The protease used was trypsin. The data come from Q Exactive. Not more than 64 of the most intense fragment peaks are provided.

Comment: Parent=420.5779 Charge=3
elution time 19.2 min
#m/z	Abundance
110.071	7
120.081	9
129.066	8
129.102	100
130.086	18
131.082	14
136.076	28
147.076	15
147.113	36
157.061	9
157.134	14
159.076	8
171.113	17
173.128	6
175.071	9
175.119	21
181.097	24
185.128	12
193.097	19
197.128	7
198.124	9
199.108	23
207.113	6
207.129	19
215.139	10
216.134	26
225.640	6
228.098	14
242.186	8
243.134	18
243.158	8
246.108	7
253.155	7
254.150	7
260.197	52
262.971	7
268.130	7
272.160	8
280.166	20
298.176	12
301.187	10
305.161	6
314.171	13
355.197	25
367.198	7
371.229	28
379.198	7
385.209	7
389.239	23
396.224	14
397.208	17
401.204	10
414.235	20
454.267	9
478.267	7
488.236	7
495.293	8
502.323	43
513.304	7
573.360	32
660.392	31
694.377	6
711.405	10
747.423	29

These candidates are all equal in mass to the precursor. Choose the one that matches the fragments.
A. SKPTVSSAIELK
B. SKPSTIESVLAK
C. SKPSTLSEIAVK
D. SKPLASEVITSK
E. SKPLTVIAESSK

Candidate A.

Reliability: 99%
What each peak is:
129.102 → y1-H2O
130.086 → y1-NH3
131.082 → internal-SA-CO
147.076 → internal-SS-CO
147.113 → y1
157.061 → internal-SS-H2O
157.134 → internal-AI-CO
159.076 → internal-SA
175.071 → internal-SS
185.128 → internal-AI
198.124 → b2-H2O
199.108 → b2-NH3
215.139 → internal-IE-CO
216.134 → b2
228.098 → internal-SSA-H2O
242.186 → y2-H2O
243.134 → internal-IE
246.108 → internal-SSA
254.150 → internal-SAI-H2O
260.197 → y2
272.160 → internal-SAI
280.166 → internal-PTV-H2O
298.176 → internal-PTV
314.171 → internal-AIE
371.229 → y3-H2O
385.209 → internal-PTVS
389.239 → y3
396.224 → b4-H2O
397.208 → b4-NH3
401.204 → internal-SAIE
414.235 → b4
495.293 → b5-H2O
502.323 → y4
513.304 → b5
573.360 → y5
660.392 → y6
747.423 → y7